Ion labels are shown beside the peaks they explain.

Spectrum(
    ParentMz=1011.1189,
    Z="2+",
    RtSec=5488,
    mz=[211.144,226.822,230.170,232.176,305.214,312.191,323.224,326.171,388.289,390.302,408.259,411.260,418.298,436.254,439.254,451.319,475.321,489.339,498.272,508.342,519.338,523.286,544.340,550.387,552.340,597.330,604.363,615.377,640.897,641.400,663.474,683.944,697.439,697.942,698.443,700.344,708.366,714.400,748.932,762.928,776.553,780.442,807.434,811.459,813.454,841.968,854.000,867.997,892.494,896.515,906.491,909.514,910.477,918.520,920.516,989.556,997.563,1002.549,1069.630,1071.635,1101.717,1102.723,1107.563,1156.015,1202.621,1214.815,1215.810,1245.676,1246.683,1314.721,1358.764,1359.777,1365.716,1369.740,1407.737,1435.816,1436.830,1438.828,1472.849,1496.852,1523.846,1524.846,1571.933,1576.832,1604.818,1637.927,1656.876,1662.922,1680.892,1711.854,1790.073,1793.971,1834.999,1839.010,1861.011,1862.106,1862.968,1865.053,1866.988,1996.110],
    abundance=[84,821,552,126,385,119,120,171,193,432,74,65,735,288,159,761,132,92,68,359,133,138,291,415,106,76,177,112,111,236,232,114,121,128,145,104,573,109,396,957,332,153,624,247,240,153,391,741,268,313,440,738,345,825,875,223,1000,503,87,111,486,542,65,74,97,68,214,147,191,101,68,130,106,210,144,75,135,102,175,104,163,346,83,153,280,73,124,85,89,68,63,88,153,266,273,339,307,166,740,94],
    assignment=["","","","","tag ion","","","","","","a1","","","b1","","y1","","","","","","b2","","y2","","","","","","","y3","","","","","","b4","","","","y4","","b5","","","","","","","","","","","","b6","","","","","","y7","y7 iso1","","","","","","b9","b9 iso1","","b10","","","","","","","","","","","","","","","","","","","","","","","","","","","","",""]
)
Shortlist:
  (+304.21)-MSGQVLPLDLLVK(+304.21), firm
PTMs: a TMTpro tag on the N-terminus and a TMTpro tag on K13
Calculated mass: 2020.2252 Da
Mass error: -0.9 ppm
Matched intensity: 23%
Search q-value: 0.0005
Source protein: Long-chain fatty-acid-CoA ligase (Bd3149, Q6MIK6)
Location: 310-322

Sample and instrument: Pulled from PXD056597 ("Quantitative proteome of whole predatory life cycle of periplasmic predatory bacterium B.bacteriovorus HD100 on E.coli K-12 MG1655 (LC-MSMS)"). Species sampled: Bdellovibrio bacteriovorus HD100. Experimental condition: strain: HD100 and K-12 MG1655; material: cell pellet; genotype: wild type; medium: Ca/HEPES buffer. Proteolysis was carried out with trypsin. These spectra were measured on Orbitrap Fusion Lumos.